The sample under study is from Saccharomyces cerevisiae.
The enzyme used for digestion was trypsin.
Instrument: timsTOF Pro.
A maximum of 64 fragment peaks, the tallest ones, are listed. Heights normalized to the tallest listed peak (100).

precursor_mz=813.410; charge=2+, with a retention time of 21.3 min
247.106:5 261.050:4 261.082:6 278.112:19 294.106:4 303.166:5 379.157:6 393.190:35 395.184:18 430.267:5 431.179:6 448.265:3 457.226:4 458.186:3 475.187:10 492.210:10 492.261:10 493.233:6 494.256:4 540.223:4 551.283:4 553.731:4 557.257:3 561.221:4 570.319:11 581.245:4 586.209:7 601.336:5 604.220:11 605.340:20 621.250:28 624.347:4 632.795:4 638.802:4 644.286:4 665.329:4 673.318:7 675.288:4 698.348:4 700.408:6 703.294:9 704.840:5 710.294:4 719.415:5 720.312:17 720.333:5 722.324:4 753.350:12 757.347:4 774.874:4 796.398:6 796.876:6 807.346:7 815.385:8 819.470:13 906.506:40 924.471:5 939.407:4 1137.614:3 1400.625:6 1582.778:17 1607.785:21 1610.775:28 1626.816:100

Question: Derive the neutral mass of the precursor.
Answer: Neutral mass = 2 × (m/z − 1.00728) = 1624.805 Da.

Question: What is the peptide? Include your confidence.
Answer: YNVDEVSTILVMSR - near certain

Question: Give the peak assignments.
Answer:
- y3+, 393.19
- y4+, 492.26
- y5+, 605.34
- y7+, 819.47
- y8+, 906.51
- b2+, 278.11
- b4+, 492.21
- b5+, 621.25
- b6+, 720.31
- b7+, 807.35
- y6-H2O+, 700.41
- b2-NH3+, 261.08
- b4-NH3+, 475.19
- b5-NH3+, 604.22
- b6-NH3+, 703.29
- internal DEVS, 431.18
- internal NVDE, 458.19

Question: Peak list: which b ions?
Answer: b2, b4, b5, b6 and b7.

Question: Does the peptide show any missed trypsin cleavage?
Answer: None present.

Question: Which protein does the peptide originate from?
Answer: Origin recognition complex subunit 5 (ORC5, P50874), residues 192 to 205.

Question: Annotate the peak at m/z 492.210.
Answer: m/z 492.210 is due to b4+, that is, the first 4 residues (YNVD), charge 1+.